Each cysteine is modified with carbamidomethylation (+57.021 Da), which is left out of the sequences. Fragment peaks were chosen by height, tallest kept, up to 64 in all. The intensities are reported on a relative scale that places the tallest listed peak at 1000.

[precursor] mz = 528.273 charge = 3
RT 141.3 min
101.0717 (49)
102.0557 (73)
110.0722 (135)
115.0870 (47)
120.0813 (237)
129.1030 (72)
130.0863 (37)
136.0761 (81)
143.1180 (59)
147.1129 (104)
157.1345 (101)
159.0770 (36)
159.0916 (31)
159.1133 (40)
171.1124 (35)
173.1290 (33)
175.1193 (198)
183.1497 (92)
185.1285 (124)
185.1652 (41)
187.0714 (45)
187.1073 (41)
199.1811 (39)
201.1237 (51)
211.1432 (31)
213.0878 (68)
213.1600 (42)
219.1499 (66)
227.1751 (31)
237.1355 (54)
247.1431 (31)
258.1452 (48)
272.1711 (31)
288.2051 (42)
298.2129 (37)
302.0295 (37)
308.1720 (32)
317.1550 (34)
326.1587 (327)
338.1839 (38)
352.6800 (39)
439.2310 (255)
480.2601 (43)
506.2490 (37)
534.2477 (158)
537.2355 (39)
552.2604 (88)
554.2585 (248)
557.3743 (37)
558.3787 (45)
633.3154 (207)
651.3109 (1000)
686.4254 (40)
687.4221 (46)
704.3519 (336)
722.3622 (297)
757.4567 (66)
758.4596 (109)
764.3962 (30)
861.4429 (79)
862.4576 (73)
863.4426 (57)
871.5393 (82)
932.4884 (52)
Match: EWVHVAPLPDTYR
Reliability: 99%
PTMs: none; Elemental formula: C74H107N19O20; Bond coverage: 8 of 12; Source protein: 5-phosphohydroxy-L-lysine phospho-lyase (PHYKPL, Q8IUZ5); Neutral mass: 1581.797 Da; Stretches of unproven order: E1-H4, V5-A6
Fragment ions: y5 (651.3109); b6-H2O (704.3519); y5^2 (326.1587); b6 (722.3622); y3 (439.2310); y4 (554.2585); b5-H2O (633.3154); y1 (175.1193); b4-H2O (534.2477); imm H (110.0722); int PL-CO (183.1497); b4 (552.2604); imm Y (136.0761); y7 (861.4429); a1 (102.0557); int PD (213.0878); int VA-CO (143.1180); int VH (237.1355); b6-H2O^2 (352.6800); y4-NH3 (537.2355); y2 (338.1839); int VA (171.1124); int HVA (308.1720); imm W (159.0916); int PL (211.1432); y6 (764.3962)

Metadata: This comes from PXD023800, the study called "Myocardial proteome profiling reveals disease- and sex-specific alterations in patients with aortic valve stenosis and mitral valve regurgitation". Taxonomy: Homo sapiens. Conditions of this sample: run type: pooled QC; method: Q Exactive HF-X, label-free data-dependent acquisition, unfractionated. Proteins were proteolysed with trypsin. Spectra were acquired by HCD fragmentation.